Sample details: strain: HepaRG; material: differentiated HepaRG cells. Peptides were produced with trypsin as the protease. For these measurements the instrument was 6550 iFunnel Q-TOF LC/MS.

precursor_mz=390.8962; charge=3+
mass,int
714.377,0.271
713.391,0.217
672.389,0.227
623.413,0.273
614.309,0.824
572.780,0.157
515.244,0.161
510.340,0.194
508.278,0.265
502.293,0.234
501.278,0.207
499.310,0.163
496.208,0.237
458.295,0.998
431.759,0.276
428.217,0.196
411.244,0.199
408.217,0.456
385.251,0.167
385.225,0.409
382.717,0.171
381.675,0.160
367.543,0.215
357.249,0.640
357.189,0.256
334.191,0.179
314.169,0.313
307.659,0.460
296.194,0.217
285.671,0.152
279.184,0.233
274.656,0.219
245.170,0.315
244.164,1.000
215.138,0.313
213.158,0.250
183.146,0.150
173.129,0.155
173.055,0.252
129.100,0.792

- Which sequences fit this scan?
  VKGDVDVTLPK (confidence 0.98)

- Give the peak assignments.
  244.164 -> y2, 357.249 -> y3, 458.295 -> y4, 279.184 -> y5++, 672.389 -> y6, 614.309 -> b6, 307.659 -> b6++, 357.189 -> b7++, 129.100 -> y1-H2O, 173.055 -> internal GD, 215.138 -> internal TL, 314.169 -> internal VDV, 245.170 -> y2 M+1

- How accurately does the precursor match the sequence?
  Compared with the calculated m/z (390.8958), the error amounts to +1.0 ppm.

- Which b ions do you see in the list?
  b6 and b7.